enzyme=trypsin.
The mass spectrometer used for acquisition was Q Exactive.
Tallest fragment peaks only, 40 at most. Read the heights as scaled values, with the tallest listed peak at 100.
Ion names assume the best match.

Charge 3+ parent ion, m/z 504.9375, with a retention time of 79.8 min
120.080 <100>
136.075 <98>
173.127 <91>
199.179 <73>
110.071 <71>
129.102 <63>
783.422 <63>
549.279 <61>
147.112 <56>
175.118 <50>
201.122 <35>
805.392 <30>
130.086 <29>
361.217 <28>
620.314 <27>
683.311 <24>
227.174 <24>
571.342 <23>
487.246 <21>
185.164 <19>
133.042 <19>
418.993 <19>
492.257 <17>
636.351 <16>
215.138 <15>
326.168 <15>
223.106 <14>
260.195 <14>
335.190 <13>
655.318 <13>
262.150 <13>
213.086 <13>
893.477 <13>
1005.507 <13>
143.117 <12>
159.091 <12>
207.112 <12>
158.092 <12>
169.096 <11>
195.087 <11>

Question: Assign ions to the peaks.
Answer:
110.07  H immonium
158.09  y1-NH3
173.13  a2
175.12  y1
201.12  b2
262.15  y2
361.22  y3
492.26  y4
549.28  y5
620.31  y6
805.39  y9
893.48  b10
1005.51  y11

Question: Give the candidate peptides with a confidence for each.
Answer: SLLGHTVGGAAGMVSR (0.99)

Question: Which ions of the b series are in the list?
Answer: b2 and b10.

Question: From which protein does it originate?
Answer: Vacuolar protein sorting 13 homolog C (VPS13C, A0A671VVB0), residues 3192 to 3207.